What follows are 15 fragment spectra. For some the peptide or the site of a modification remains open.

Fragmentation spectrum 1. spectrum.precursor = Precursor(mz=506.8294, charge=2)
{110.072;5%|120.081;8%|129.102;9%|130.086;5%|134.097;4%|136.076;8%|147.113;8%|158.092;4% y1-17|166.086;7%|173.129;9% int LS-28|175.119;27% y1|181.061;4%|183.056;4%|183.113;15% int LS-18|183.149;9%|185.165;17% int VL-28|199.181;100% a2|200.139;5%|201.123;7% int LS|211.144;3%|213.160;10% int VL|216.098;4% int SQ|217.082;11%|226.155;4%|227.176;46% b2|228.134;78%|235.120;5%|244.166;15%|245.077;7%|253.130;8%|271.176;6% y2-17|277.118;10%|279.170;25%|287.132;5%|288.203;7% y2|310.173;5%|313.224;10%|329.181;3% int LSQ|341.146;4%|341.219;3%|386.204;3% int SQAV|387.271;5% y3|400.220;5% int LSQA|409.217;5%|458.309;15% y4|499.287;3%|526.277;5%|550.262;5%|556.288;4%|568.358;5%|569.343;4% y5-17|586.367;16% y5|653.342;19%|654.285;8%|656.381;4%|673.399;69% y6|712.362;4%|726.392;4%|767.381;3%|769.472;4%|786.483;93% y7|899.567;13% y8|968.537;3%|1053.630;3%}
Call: LLLSQAVLR (confidence 99%)
Mass error: +0.2 ppm | Backbone bonds with an ion: 8 of 8 | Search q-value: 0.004

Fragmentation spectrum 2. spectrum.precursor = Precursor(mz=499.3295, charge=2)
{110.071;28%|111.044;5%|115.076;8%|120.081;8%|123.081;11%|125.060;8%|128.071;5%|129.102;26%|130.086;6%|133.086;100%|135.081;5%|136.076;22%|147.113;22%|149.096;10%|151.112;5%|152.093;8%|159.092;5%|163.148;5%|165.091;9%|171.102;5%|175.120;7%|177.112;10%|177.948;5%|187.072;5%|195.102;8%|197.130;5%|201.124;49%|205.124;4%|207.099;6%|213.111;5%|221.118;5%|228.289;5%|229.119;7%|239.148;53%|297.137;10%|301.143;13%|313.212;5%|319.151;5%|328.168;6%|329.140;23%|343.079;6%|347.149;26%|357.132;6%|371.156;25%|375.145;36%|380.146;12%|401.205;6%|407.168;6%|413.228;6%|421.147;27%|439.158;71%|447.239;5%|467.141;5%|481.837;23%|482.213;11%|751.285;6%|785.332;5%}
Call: none found

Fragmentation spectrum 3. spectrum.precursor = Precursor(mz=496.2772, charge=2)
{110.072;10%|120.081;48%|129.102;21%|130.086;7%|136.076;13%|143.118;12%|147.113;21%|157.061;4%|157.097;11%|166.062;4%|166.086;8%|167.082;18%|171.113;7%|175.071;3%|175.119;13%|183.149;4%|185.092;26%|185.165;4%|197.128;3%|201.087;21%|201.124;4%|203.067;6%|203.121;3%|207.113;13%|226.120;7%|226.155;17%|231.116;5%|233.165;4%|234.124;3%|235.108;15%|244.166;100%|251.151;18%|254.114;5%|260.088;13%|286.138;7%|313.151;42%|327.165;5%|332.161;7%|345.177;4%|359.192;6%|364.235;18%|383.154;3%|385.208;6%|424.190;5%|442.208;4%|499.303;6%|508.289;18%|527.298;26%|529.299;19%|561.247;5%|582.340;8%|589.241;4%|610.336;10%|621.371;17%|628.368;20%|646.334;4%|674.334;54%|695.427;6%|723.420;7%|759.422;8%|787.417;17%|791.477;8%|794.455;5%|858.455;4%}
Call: not identified

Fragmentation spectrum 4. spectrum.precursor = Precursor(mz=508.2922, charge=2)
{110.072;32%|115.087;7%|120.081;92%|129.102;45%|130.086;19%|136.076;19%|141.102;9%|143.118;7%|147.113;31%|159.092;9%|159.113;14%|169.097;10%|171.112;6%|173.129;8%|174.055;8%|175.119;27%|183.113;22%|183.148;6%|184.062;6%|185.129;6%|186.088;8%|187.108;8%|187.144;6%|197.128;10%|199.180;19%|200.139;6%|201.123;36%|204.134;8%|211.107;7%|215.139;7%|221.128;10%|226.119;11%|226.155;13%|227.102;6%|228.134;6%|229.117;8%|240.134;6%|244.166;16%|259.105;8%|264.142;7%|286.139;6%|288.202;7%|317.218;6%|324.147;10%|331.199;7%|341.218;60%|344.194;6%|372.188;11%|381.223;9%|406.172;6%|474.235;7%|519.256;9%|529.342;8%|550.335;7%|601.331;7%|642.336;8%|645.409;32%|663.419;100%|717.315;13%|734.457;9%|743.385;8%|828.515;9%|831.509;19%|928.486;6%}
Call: unidentified

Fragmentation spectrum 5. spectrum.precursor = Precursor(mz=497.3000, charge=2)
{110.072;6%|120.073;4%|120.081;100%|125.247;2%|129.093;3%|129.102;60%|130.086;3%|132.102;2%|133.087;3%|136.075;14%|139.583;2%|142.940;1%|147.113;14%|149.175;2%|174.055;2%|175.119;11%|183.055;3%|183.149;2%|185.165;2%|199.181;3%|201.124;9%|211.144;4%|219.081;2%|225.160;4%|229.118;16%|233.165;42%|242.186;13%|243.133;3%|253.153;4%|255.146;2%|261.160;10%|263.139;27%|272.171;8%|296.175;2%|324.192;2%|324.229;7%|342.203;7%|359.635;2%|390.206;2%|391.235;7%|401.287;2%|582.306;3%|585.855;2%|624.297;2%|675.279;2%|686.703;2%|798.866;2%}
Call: none found

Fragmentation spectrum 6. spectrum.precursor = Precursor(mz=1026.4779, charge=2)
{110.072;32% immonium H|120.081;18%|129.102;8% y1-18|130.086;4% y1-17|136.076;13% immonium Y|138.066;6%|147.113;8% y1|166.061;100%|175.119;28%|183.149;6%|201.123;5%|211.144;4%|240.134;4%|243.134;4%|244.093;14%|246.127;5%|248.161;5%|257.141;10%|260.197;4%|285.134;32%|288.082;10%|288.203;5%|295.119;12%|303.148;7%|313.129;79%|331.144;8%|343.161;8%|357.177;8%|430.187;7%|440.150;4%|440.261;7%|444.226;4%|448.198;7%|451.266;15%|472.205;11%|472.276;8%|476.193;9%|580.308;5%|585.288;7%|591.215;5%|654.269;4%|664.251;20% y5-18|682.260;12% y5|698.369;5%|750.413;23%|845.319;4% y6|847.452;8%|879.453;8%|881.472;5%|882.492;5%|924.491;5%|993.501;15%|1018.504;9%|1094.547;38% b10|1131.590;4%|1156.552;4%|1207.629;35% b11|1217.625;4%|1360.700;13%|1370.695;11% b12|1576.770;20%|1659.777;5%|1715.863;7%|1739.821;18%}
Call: KISEDVHDIGLYNC(cam)TC(cam)K (confidence 30%)

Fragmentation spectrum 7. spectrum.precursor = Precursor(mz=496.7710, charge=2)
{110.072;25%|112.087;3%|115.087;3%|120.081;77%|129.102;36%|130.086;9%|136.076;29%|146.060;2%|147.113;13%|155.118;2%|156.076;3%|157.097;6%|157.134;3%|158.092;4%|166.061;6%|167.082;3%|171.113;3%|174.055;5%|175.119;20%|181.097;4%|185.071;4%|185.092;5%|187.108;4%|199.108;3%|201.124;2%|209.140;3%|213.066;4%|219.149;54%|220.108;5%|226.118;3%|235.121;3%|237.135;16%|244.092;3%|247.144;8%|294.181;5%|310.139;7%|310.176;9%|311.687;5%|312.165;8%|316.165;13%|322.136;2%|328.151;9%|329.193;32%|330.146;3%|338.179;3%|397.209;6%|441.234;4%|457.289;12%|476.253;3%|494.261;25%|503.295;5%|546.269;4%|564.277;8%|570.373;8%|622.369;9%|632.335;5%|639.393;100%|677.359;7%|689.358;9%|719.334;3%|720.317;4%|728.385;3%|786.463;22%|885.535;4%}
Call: unassigned

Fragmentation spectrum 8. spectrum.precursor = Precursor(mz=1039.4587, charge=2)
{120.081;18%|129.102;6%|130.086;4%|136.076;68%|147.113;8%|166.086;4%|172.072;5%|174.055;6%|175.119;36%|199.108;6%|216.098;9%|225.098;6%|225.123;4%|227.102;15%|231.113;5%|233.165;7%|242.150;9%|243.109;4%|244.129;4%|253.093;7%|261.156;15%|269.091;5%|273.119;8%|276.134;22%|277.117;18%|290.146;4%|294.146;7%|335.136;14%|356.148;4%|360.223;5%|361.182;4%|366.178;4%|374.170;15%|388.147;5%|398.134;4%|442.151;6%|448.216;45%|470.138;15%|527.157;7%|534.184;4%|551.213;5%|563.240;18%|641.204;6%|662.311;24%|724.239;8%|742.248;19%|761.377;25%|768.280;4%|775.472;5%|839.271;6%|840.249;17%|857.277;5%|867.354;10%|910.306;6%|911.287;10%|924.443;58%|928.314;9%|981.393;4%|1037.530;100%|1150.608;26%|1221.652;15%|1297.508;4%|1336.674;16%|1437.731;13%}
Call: none found

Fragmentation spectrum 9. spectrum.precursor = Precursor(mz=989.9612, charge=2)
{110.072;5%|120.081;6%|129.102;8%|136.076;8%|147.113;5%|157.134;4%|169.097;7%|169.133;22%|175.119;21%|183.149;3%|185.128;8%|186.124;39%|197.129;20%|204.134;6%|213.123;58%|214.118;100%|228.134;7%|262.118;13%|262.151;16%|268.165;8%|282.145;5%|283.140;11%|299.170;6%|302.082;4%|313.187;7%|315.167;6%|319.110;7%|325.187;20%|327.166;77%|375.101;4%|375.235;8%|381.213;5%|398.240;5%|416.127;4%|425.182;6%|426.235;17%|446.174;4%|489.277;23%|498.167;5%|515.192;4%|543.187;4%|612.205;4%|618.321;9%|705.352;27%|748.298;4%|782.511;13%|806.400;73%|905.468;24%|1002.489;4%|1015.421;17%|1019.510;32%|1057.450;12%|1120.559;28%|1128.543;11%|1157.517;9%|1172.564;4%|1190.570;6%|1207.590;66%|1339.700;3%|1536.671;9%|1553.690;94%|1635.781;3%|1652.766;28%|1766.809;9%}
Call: unknown

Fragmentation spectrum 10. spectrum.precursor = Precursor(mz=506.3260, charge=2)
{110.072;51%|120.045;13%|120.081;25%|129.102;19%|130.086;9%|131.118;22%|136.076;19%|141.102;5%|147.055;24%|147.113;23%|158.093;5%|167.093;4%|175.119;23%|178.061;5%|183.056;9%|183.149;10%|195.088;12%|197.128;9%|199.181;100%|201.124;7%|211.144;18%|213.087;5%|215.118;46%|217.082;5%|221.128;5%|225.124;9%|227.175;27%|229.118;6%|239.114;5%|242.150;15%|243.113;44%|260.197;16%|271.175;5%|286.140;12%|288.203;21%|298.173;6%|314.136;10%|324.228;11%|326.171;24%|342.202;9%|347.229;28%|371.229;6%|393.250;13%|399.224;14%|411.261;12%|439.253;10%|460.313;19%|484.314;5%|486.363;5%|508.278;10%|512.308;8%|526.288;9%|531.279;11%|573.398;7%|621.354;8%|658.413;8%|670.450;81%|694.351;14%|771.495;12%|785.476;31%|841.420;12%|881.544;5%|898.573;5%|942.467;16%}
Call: unknown

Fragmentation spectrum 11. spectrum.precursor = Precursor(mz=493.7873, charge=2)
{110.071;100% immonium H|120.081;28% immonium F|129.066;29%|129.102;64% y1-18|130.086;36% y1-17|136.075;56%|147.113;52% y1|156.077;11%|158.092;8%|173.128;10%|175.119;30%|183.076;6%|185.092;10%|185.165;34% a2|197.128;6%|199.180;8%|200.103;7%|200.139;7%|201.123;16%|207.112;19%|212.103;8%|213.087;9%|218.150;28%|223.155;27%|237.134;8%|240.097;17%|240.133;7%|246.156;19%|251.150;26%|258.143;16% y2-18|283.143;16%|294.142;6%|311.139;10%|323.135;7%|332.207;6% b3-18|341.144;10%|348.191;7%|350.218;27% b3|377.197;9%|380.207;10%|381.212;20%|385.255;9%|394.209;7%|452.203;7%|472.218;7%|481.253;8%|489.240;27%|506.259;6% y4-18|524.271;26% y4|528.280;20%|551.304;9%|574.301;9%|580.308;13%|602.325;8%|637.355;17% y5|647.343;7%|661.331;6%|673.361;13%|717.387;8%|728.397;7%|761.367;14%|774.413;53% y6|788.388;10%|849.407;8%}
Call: LVHIFTEK (confidence 95%)
Mass error: +0.4 ppm | Backbone bonds with an ion: 4 of 7 | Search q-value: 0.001

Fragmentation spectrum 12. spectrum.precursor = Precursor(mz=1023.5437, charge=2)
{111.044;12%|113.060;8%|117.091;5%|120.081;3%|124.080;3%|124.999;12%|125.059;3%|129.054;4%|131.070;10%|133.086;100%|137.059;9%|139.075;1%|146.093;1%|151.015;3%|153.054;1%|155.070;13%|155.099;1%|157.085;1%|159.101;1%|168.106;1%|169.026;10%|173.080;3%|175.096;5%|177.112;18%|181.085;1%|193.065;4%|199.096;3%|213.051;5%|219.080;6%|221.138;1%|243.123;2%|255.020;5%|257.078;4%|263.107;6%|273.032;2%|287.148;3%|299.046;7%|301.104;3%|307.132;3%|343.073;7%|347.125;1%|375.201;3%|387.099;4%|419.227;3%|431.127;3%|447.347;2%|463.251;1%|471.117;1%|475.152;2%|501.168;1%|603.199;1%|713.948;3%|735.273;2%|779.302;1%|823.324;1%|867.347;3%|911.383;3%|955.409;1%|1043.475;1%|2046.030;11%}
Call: none found

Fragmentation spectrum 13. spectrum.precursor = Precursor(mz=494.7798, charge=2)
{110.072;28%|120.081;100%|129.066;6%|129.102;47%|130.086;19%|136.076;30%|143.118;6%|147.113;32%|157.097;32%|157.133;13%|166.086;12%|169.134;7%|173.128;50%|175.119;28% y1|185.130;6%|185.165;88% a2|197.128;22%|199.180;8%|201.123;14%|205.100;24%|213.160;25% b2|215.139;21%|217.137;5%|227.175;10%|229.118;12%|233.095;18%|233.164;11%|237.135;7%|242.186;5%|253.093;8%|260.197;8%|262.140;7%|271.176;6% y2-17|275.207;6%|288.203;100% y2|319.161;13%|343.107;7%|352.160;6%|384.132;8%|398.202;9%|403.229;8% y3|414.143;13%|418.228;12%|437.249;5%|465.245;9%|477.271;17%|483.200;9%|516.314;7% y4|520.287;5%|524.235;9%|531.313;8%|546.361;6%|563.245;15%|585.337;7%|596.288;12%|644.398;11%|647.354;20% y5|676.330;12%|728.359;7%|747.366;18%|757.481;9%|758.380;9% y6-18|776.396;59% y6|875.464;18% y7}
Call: IVEMIDLR (confidence 99%)
Mass error: +2.8 ppm | Backbone bonds with an ion: 7 of 7 | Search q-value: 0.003

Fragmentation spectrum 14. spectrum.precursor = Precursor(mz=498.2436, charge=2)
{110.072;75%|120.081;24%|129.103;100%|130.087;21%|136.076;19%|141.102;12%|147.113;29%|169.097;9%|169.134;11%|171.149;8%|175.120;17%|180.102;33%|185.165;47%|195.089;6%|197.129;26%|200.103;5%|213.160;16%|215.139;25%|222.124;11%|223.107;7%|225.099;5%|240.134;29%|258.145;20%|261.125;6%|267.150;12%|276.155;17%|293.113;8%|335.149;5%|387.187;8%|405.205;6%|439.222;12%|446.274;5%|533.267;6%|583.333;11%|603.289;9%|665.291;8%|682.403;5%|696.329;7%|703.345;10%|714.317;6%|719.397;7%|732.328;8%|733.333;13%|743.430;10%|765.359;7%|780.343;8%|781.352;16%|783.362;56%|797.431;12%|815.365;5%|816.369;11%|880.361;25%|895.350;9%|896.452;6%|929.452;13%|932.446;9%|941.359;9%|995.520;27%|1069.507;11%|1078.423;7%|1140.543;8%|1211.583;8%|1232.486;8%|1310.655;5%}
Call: no confident match

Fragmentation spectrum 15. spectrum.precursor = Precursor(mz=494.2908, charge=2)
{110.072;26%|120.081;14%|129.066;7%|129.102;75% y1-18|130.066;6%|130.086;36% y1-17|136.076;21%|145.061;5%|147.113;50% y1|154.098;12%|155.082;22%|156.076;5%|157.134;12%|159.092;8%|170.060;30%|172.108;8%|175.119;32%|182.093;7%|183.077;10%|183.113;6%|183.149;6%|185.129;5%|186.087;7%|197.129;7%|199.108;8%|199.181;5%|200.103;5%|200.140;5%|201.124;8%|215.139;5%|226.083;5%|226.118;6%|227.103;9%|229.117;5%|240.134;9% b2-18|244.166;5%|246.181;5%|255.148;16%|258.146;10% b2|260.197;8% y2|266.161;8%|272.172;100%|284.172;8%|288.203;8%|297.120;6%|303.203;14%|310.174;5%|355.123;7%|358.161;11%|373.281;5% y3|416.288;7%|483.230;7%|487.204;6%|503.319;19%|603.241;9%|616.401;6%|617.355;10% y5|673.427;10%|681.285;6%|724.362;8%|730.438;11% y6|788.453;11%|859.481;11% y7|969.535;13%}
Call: KEIEDLLK (confidence 90%)
Mass error: +2.3 ppm | Backbone bonds with an ion: 6 of 7 | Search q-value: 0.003
Probably mixed in: QANGLSLGVK, charge 2, m/z 493.79; its peaks: b2 200.103, y2 246.181, y3 303.203, y4 416.288, y5 503.319, y6 616.401, y7 673.427

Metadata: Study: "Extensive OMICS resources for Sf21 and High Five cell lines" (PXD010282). Organisms in this study: Spodoptera frugiperda and Trichoplusia ni. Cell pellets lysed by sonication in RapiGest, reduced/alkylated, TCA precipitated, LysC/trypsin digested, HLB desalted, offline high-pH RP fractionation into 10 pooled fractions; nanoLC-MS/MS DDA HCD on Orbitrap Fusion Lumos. For digestion, trypsin was used. Fragments with a clear isotope pattern were recalculated as singly charged ions.